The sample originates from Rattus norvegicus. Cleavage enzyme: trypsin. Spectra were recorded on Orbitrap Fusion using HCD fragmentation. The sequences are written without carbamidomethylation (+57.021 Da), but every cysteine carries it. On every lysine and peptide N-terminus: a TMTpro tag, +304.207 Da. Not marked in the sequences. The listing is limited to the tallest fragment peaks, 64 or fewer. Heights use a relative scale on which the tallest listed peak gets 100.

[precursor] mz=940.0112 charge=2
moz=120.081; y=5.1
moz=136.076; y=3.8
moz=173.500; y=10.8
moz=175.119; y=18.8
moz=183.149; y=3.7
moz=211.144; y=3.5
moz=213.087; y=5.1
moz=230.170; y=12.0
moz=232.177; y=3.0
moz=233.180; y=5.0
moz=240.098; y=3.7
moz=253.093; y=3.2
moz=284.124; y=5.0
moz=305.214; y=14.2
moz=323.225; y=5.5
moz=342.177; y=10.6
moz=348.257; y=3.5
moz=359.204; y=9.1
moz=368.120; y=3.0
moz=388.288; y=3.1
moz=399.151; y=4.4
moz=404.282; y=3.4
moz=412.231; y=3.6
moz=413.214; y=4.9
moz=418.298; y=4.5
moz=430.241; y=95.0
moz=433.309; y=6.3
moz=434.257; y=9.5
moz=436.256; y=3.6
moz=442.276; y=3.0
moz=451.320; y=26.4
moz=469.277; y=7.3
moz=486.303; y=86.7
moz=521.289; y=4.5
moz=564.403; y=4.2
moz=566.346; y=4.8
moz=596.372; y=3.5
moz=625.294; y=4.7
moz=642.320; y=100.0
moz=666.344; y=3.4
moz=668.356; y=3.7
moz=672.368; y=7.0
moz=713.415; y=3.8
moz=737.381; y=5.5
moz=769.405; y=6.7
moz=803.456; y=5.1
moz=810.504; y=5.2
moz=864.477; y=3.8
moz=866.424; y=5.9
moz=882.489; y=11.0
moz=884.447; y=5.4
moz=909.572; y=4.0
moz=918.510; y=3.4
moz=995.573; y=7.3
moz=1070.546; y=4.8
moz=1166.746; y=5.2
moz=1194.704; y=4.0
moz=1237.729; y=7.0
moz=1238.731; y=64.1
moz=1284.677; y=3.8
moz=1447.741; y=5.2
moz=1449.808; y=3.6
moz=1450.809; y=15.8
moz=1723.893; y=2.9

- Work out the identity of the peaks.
  175.119 y1, 486.303 y4, 672.368 y6, 884.447 y8, 434.257 b1, 521.289 b2, 668.356 b3, 769.405 b4, 882.489 b5, 995.573 b6, 469.277 y4-NH3, 864.477 b5-H2O, 284.124 PDA internal, 399.151 PDAD internal, 120.081 imm. F, 305.214 tag ion

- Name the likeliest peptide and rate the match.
  ESFTLLPDADPLTR [secure]

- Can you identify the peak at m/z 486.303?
  Peak at m/z 486.303, assigned y4: the last 4 residues (PLTR), charge 1+.